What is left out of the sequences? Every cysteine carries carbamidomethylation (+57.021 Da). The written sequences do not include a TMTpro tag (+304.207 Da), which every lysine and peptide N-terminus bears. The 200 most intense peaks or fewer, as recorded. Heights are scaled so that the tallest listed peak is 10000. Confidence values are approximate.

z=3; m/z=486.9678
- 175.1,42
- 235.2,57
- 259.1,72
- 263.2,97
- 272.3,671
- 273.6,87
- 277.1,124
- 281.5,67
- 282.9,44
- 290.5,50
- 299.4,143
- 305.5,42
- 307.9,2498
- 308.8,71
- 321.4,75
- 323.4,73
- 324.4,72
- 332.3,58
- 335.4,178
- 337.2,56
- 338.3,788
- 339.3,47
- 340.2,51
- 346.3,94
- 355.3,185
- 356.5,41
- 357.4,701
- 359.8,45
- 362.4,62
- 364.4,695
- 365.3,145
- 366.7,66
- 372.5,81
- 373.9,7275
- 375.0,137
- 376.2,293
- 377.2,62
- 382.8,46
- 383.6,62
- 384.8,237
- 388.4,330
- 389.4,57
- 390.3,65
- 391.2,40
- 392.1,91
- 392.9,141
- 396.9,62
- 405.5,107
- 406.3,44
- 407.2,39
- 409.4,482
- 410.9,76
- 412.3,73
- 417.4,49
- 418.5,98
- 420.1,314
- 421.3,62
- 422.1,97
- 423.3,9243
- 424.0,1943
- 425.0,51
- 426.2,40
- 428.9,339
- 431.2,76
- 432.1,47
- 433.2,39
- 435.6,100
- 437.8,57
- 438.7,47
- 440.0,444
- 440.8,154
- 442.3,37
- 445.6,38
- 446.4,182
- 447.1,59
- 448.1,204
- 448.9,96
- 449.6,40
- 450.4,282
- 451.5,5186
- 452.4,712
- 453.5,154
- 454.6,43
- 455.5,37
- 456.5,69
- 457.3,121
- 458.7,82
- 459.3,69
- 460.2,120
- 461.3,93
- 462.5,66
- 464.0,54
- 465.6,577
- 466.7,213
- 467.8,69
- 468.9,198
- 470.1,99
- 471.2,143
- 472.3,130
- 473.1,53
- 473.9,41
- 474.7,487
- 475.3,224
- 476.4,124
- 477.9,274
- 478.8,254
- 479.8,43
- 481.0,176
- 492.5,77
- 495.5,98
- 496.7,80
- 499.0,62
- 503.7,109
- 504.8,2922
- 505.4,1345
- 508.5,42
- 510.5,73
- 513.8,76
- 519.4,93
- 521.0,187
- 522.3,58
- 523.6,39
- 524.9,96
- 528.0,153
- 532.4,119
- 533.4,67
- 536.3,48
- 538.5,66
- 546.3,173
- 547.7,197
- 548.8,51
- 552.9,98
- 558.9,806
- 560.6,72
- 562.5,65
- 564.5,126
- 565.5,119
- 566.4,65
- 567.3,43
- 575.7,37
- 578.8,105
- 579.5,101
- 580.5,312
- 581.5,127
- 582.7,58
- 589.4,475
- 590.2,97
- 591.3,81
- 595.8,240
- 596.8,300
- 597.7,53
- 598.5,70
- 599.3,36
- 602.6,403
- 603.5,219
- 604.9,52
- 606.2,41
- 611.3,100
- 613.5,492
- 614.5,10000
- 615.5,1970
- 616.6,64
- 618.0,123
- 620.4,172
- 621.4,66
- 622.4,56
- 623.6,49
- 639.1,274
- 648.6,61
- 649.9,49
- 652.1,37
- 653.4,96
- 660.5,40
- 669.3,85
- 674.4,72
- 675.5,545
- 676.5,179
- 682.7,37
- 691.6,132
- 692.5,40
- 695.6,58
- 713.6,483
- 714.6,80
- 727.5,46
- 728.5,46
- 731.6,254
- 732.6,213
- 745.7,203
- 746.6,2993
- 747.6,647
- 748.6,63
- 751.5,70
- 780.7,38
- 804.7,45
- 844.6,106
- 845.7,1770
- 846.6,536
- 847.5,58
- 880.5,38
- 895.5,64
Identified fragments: 451.5 y1 | 614.5 y2 | 307.9 y2^2 | 713.6 y3 | 675.5 b3 | 746.6 b4 | 373.9 b4^2 | 845.7 b5 | 423.3 b5^2 | 504.8 b6^2 | 452.4 y1 13C | 615.5 y2 13C | 676.5 b3 13C | 714.6 y3 13C | 747.6 b4 13C | 846.6 b5 13C
Proposed peptide: IQEAVYK [0.99]
PTMs: only the fixed ones
Elemental formula: C55[13C]14H113N11[15N]4O18
Monoisotopic mass: 1457.8739 Da
Explained intensity: 63%
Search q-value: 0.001
Protein's organism: Homo sapiens
Measured neutral mass: 1457.882 Da

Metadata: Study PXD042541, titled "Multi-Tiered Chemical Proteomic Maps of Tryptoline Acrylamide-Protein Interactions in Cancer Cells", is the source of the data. The sample originates from Homo sapiens. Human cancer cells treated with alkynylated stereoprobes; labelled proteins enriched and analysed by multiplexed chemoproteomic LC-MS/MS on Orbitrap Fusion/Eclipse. The sample: strain: Ramos; material: cells. The enzyme used for digestion was trypsin. Fragmentation was carried out by CID. Low-resolution MS/MS; allow 0.5 m/z on fragment masses.